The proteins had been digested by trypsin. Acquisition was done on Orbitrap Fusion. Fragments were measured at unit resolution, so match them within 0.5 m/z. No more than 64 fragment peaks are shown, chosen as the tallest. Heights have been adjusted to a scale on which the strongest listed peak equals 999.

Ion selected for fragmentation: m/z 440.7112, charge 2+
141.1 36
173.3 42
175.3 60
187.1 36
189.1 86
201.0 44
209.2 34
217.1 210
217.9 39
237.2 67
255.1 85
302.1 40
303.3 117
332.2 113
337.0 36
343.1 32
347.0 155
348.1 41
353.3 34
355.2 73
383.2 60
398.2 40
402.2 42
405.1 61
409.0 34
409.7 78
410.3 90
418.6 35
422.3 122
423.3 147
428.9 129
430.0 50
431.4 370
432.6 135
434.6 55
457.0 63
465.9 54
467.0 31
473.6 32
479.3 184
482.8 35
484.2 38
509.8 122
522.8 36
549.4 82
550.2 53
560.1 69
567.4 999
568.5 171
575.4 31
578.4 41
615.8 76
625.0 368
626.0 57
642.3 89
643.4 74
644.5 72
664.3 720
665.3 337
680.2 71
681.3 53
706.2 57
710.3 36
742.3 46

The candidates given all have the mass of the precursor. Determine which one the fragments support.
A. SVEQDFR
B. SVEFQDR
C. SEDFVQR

Candidate C.

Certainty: 0.95
Annotated peaks: 175.3 -> y1, 189.1 -> a2, 217.1 -> b2, 303.3 -> y2, 332.2 -> b3, 402.2 -> y3, 431.4 -> p-H2O^2+, 479.3 -> b4, 549.4 -> y4, 578.4 -> b5, 664.3 -> y5, 665.3 -> y5 isotope